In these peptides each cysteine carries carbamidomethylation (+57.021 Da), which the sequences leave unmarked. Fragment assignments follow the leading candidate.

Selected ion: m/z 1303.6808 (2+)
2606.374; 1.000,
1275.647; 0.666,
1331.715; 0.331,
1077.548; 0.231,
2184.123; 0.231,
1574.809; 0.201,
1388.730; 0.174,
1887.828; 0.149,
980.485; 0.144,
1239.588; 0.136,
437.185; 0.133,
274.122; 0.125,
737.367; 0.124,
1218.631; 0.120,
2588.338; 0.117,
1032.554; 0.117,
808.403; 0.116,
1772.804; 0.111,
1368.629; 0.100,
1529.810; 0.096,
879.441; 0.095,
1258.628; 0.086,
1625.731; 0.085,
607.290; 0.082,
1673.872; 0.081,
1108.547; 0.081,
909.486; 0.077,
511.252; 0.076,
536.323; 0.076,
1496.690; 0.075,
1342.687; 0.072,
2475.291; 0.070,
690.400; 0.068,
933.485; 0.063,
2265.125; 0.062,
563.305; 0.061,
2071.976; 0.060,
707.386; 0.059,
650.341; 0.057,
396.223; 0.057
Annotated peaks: y5 536.323, y7 +GN 707.386, y9 +SW 980.485, y10 +P 1077.548, y12 +PT 1275.647, y13 +L 1388.730, y14 +W 1574.809, y15 +V 1673.872, y20 2184.123, b6 690.400, b8 +QD 933.485, b9 +V 1032.554, b10 +W 1218.631, b11 +L 1331.715, b13 +PT 1529.810, b20 2265.125, b22 +PI 2475.291, y12-17 1258.628, internal-PGIQ 396.223, internal-PGIQD 511.252
Candidate: KFFPGIQDVWLPTPSWGNHGPIL (0.99)
Modified residues: none | Molecular formula: C127H180N30O30 | Share of listed intensity explained: 51% | Source protein: Aspartate aminotransferase (NEMVEDRAFT_v1g86861, A7RMR5) | Position in protein: 122-144 | Protein's organism: Nematostella vectensis | Precursor neutral mass: 2605.347 Da | Cleavage: one end was not made by the enzyme | Stretches of unproven order: K1-F3, P4-I6, Q7-D8, P12-T13, S15-W16, G17-N18, H19-G20, P21-I22

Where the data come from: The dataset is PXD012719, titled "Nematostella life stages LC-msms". Material from Nematostella vectensis was analysed. The enzyme used for digestion was trypsin. Acquisition was done on Q Exactive. Processing: isotope clusters collapsed and converted to charge 1; other peaks left as measured.